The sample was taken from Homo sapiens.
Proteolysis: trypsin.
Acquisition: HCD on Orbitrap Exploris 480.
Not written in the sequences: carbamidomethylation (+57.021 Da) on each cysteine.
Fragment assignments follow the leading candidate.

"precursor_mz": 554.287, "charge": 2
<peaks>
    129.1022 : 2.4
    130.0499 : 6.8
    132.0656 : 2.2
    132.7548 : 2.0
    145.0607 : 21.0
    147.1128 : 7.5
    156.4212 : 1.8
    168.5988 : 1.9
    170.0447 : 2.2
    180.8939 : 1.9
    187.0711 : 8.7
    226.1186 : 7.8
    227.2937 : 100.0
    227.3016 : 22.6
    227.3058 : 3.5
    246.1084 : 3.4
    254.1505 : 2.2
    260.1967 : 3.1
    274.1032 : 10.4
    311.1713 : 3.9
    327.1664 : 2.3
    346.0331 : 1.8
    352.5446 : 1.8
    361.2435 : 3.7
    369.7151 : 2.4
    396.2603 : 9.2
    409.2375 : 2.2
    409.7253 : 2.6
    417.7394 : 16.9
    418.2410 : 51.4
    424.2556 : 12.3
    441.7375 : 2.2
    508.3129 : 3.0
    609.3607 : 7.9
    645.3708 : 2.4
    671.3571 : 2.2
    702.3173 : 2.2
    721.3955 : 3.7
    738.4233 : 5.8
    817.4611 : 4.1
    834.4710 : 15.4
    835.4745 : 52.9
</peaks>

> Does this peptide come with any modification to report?
None.

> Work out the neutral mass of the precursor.
Multiplying (m/z − 1.00728) by 2 gives a neutral mass of 1106.559 Da.

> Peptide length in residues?
Residues: 10.

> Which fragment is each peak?
145.0607,b2
417.7394,y7(2+)
834.4710,y7
274.1032,b3
609.3607,y5
147.1128,y1
361.2435,y3
246.1084,a3
260.1967,y2
508.3129,y4
129.1022,y1-H2O
327.1664,int PQT

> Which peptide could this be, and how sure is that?
SGEPQTFTLK - high

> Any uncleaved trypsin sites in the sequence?
None.

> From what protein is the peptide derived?
Integrin beta-1 (ITGB1, P05556), residues 125 to 134.

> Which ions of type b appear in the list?
b2 and b3.